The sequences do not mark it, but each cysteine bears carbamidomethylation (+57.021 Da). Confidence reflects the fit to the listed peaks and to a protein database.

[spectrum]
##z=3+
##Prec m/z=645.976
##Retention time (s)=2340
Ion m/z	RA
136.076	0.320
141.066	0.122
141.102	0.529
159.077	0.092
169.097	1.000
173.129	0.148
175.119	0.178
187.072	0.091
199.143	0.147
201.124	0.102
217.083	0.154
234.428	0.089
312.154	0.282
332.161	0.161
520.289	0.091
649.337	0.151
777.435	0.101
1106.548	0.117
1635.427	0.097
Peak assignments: 175.119 is y_1 +R, 520.289 is y_4 +TLM, 649.337 is y_5 +E, 777.435 is y_6 +K, 1106.548 is y_9 +EEA, 187.072 is b_2 +AD, 159.077 is a_2, 332.161 is internal-PAY, 136.076 is imm. Y
Rank 1: ADPAYPSQEEAKETLMR 90%
PTMs: none
Molecular formula: C82H130N22O30S
Calculated mass: 1934.9044 Da
Bonds covered: 6 of 16
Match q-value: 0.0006
Residues whose order the peaks leave open: A1-D2, P3-Q8, E9-A11, T14-M16

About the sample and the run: The sample was sourced from Microbacterium sp. The sample: strain: HG3. Enzymatic digestion was performed using trypsin. The data come from Q Exactive HF.